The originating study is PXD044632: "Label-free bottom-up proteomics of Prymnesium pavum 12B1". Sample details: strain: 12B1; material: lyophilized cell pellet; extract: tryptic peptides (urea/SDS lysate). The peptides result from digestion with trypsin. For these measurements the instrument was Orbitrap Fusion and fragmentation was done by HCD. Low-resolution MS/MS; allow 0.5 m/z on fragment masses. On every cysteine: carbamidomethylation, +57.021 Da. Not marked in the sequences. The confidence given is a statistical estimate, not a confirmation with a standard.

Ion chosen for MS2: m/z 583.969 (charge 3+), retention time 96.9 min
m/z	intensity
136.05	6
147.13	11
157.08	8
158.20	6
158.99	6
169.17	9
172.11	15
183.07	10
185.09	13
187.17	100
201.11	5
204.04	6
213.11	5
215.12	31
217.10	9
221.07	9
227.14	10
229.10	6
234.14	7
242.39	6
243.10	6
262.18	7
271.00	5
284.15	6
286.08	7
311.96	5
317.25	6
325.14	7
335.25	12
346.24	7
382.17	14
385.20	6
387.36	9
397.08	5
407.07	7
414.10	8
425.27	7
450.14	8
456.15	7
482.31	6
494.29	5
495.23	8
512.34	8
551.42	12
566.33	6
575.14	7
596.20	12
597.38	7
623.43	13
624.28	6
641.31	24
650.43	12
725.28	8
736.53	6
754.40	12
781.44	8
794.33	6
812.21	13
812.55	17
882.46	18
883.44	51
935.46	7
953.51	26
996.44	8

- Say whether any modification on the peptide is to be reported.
  No.

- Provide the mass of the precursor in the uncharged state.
  The neutral mass is 1748.885 Da, from (m/z − 1.00728) × 3.

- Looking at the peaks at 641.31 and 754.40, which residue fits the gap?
  Peak-to-peak difference 113.09; matches leucine or isoleucine (L/I), residue mass 113.08.

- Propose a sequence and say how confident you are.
  QVNGIELIASENFTSK - 0.99

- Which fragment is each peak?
  147.13: y(1) | 217.10: y(2)-NH3 | 234.14: y(2) | 317.25: y(3)-H2O | 325.14: b(3)-NH3 | 335.25: y(3) | 382.17: b(4)-NH3 | 425.27: b(8)-H2O²⁺ | 482.31: y(4) | 494.29: b(5)-H2O | 495.23: b(5)-NH3 | 512.34: b(5) | 596.20: y(5) | 641.31: b(6) | 725.28: y(6) | 754.40: b(7) | 883.44: y(8) | 996.44: y(9)

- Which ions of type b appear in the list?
  b5, b6 and b7.

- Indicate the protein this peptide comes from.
  Serine hydroxymethyltransferase (AB1Y20_004229, A0AB34J648), residues 50 to 65.

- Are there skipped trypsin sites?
  Missed cleavages: none.